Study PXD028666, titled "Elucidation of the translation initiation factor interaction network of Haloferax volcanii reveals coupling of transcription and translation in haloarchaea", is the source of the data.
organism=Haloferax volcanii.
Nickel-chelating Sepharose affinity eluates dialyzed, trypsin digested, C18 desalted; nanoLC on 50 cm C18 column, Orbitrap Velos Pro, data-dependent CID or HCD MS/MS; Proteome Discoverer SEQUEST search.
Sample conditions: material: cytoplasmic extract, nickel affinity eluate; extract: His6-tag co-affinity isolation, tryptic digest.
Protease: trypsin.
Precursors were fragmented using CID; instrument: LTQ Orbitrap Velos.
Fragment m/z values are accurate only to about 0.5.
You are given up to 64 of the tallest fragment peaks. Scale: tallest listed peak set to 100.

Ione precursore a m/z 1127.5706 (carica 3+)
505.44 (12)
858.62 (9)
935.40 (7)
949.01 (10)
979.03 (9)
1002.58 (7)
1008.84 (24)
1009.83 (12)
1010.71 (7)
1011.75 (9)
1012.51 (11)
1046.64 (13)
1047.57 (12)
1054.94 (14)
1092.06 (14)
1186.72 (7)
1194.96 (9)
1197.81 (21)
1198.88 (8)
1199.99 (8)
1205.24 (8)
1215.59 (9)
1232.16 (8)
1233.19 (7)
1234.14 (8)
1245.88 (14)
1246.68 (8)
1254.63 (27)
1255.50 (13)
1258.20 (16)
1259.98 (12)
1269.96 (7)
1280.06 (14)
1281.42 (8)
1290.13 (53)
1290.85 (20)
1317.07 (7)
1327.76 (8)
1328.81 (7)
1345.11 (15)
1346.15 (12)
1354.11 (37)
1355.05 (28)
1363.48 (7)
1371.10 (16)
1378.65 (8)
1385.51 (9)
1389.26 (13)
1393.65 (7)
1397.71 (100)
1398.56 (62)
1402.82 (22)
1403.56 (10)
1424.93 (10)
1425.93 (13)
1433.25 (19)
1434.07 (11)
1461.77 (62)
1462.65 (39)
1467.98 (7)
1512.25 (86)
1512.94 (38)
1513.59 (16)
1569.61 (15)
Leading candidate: NMITGASQADNAVLVVAADDGVAPQTREHVFLA, toss-up, 40%; something else, toss-up, 60%
Neutral mass: 3379.690 Da
Matched peaks: 979.03 is b20++ | 1054.94 is y20++ | 1197.81 is y10 | 1198.88 is y10 13C | 1205.24 is b25++ | 1254.63 is y24++ | 1290.13 is y25++ | 1354.11 is y26++ | 1424.93 is y13 | 1512.25 is y30++